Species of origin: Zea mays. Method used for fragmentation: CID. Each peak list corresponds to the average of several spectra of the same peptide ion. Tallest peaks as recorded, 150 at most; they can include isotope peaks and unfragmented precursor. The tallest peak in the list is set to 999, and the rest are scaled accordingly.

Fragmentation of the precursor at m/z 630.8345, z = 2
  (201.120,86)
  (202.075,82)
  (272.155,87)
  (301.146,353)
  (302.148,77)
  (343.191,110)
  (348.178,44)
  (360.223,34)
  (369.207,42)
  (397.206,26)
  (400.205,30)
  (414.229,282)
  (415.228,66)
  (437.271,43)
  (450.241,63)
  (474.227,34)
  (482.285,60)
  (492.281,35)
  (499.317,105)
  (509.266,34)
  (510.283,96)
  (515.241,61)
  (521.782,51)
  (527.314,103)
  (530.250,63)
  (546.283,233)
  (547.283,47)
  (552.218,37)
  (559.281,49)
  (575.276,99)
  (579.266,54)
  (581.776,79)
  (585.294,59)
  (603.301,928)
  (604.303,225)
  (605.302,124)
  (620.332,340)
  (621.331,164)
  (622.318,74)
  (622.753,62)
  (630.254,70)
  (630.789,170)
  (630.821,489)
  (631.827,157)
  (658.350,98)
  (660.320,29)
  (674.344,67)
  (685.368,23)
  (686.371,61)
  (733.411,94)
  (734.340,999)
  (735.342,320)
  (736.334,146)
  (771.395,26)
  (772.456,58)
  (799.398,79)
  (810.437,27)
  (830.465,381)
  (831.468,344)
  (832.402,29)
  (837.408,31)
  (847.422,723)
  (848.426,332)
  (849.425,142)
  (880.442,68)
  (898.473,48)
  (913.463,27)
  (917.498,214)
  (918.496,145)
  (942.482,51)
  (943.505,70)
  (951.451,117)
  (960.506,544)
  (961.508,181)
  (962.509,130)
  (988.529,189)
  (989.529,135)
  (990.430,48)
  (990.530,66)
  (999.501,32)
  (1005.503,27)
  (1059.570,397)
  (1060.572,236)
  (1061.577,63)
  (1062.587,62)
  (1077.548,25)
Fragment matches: 546.283 (y6); 603.301 (y7); 734.340 (y8); 847.422 (y9); 960.506 (y10); 1059.570 (y11); 301.146 (b3); 414.229 (b4); 527.314 (b5); 658.350 (b6); 913.463 (b9); 585.294 (y7-H2O); 521.782 (y11-NH3²⁺); 397.206 (b4-NH3); 510.283 (b5-NH3); 499.317 (a5); 622.318 (parent-NH3²⁺); 630.821 (parent²⁺); 302.148 (internal LMG); 415.228 (internal LLMG); 547.283 (y6 isotope); 604.303 (y7 isotope); 605.302 (y7 2nd isotope); 735.342 (y8 isotope); 736.334 (y8 2nd isotope); 848.426 (y9 isotope); 849.425 (y9 2nd isotope); 961.508 (y10 isotope); 962.509 (y10 2nd isotope); 1060.572 (y11 isotope); 1061.577 (y11 2nd isotope); 1062.587 (y11 3rd isotope)
Assignment: SNVLLMGPTGSGK
Posterior probability: 99%
Modified residues: none; Share of listed intensity explained: 62%; Bonds covered: 7 of 12; Residues whose order the peaks leave open: S1-N2, P8-T9, G10-K13